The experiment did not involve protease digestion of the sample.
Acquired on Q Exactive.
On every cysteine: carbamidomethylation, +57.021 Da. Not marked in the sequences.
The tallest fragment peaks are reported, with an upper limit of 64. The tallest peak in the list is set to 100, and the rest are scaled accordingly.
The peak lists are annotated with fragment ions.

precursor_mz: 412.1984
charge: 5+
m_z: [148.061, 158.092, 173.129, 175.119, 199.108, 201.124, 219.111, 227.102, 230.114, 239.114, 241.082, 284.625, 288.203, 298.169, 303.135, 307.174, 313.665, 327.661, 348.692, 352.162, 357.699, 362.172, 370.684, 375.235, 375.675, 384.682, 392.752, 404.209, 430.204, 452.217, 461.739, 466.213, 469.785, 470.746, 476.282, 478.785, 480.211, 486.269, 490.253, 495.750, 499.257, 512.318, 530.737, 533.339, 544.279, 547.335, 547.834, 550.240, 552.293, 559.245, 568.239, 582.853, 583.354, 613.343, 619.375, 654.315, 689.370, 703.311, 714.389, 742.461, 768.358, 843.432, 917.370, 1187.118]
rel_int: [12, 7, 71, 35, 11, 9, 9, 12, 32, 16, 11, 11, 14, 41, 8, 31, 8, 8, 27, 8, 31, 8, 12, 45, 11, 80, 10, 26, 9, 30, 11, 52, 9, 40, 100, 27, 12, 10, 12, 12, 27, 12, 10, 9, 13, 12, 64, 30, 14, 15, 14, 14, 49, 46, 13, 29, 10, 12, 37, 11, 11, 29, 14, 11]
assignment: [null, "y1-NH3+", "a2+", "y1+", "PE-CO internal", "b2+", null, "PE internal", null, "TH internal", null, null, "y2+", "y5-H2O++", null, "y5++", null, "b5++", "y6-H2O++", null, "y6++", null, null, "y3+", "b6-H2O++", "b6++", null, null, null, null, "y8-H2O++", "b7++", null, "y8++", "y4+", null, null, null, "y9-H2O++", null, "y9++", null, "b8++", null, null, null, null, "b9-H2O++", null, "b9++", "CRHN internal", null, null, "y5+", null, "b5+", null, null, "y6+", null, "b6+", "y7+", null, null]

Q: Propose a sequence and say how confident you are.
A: TVCRHNYEGPETHTSLR [99%]

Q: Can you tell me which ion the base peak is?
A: m/z 476.282: y4+, the last 4 residues (TSLR), charge 1+.

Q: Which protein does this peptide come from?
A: H-2 class II histocompatibility antigen, A beta chain (H2-Ab1, P14483, Mus musculus), residues 104 to 120; number of other genes with the same peptide: 6.